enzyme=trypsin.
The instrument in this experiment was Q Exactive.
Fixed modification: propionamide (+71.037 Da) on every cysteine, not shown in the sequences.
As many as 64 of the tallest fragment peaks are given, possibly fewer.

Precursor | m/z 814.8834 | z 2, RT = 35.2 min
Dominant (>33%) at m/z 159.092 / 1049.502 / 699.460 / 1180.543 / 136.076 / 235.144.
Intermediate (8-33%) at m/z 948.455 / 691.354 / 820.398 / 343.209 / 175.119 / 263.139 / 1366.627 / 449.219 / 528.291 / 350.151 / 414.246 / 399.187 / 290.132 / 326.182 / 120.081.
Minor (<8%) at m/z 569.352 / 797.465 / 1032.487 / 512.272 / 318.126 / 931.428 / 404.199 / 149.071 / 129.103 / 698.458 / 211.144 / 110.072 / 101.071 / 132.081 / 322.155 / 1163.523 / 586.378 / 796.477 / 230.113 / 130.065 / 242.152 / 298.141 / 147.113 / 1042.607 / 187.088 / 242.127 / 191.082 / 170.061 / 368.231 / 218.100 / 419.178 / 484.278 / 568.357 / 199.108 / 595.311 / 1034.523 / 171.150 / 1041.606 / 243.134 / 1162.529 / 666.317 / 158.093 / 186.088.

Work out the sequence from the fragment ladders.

Precursor: m/z 814.8834; charge: 2+; neutral mass: 1627.752 Da.

The y-ion series, read from the C-terminus, with a start of 19.018 (water plus a proton):
y1 175.119: +156.101 = R
y3 343.209: +168.090 = a mass that would fit A + P
y4 414.246: +71.037 = A
y5 528.291: +114.045 = N
y6 691.354: +163.063 = Y
y7 820.398: +129.044 = E
y8 948.455: +128.057 = Q
y9 1049.502: +101.047 = T
y10 1180.543: +131.041 = M
y11 1366.627: +186.084 = W
Remainder from the last y ion to MH+: 262.13 = a mass that would fit V + Y

The b-ion series, read from the N-terminus, with a start of 1.007 (one proton):
b2 263.139: +262.132 = a mass that would fit V + Y
b3 449.219: +186.080 = W

From these steps alone: {262.132}WMTQEYNA{168.090}R.

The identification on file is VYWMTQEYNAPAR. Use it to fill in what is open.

Gap 262.132 -> VY (262.132)
Gap 168.090 -> PA (168.090)
Total: 1627.745 Da calculated, 1627.752 Da from the precursor.

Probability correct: 99%
Matched peaks:
- 101.071: immonium Q
- 136.076: immonium Y
- 158.093: y1-NH3
- 159.092: immonium W
- 175.119: y1
- 186.088: int. NA
- 230.113: int. TQ
- 235.144: a2
- 263.139: b2
- 290.132: int. WM-CO
- 318.126: int. WM
- 322.155: int. YW-CO
- 326.182: y3-NH3
- 343.209: y3
- 350.151: int. YW
- 414.246: y4
- 419.178: int. WMT
- 449.219: b3
- 528.291: y5
- 691.354: y6
- 820.398: y7
- 931.428: y8-NH3
- 948.455: y8
- 1049.502: y9
- 1162.529: y10-H2O
- 1163.523: y10-NH3
- 1180.543: y10
- 1366.627: y11